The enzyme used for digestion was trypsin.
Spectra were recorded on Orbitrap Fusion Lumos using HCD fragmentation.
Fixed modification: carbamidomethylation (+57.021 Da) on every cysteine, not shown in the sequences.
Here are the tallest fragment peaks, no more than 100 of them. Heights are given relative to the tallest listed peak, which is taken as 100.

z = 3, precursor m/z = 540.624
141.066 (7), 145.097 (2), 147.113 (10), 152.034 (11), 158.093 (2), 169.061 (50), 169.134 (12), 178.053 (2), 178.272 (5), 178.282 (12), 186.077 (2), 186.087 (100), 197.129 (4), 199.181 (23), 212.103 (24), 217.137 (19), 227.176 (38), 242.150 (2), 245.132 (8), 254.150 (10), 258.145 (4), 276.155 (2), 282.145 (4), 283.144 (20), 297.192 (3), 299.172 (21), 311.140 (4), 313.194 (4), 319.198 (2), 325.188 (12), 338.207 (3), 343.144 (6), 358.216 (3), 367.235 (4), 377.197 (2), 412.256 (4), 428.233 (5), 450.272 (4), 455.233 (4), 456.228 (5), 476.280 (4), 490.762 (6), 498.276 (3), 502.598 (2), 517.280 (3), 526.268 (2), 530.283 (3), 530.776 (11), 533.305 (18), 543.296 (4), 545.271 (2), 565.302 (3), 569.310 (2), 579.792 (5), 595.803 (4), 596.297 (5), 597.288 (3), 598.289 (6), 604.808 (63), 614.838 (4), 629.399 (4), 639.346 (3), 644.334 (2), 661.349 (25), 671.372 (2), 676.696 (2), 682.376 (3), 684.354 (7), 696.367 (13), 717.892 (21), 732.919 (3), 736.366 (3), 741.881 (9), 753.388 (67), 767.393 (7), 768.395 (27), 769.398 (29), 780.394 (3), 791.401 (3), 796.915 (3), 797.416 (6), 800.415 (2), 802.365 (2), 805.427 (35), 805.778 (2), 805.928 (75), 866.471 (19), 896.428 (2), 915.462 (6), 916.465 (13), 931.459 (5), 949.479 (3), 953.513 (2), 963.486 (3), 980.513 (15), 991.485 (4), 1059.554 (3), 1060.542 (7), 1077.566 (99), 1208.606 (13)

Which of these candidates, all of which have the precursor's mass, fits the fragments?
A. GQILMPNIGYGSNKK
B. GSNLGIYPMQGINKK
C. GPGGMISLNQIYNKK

Select A (GQILMPNIGYGSNKK).

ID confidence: very strong, 99%
Fragment annotation:
m/z 147.113: y1
m/z 158.093: a2
m/z 169.061: b2-NH3
m/z 186.087: b2
m/z 199.181: internal IL-CO
m/z 212.103: internal PN
m/z 217.137: internal LM-CO
m/z 227.176: internal IL
m/z 242.150: internal QI
m/z 245.132: internal LM
m/z 282.145: b3-NH3
m/z 299.172: b3
m/z 325.188: internal PNI
m/z 343.144: internal MPN
m/z 358.216: internal ILM
m/z 377.197: y7++
m/z 412.256: b4
m/z 456.228: internal LMPN
m/z 476.280: y4
m/z 490.762: y9++
m/z 526.268: b5-NH3
m/z 530.283: y10-H2O++
m/z 530.776: y10-NH3++
m/z 533.305: y5
m/z 543.296: b5
m/z 545.271: internal PNIGY
m/z 595.803: y11-H2O++
m/z 596.297: y11-NH3++
m/z 604.808: y11++
m/z 661.349: y12++
m/z 696.367: y6
m/z 717.892: y13++
m/z 736.366: y7-NH3
m/z 753.388: y7
m/z 866.471: y8
m/z 963.486: y9-NH3
m/z 980.513: y9
m/z 1059.554: y10-H2O
m/z 1060.542: y10-NH3
m/z 1077.566: y10
m/z 1208.606: y11